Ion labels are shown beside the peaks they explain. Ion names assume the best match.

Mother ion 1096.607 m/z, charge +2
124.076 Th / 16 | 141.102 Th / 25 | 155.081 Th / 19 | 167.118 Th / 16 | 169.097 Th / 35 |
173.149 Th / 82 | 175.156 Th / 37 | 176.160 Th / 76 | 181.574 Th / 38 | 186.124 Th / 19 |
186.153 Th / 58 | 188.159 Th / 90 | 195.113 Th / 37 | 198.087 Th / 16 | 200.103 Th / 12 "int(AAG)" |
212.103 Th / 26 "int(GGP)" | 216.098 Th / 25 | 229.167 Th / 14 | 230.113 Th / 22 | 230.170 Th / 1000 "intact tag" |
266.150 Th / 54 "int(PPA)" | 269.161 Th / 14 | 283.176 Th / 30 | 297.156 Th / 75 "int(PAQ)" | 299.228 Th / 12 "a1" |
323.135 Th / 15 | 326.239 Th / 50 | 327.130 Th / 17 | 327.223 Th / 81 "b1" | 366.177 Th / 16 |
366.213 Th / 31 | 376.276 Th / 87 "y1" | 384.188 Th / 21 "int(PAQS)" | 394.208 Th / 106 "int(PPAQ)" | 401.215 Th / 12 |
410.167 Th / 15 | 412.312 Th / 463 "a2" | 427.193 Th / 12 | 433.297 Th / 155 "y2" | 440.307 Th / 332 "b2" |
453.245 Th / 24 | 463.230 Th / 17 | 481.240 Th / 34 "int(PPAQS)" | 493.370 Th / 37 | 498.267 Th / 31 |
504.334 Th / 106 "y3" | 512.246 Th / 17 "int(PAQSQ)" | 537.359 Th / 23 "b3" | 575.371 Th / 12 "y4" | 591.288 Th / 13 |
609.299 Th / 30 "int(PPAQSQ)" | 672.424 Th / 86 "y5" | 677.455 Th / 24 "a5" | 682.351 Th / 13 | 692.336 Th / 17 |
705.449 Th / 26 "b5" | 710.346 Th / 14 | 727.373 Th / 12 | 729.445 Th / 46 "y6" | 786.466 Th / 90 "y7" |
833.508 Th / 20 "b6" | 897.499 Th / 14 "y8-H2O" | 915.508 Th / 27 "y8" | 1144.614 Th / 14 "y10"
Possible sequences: {"(+229.16)-PLPPAQSQTQEGGPAAGK(+229.16)": "near certain, 99%"}
Modified residues: a TMT 6/10/11-plex tag on the N-terminus and a TMT 6/10/11-plex tag on K18; Chemical formula: C90[13C]8H160N24[15N]2O30; Calculated monoisotopic mass: 2191.2003 Da; Matched intensity: 75%; Bond coverage: 14 of 17; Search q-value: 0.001; Neutral mass: 2191.199 Da; Order taken from the database: P4-A5, S7-Q8, T9-Q10

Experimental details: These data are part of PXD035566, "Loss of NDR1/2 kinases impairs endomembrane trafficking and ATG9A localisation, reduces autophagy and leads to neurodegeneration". Sampled organism(s): Mus musculus. Enzyme: trypsin. Mass spectrometer Orbitrap Eclipse, fragmentation HCD.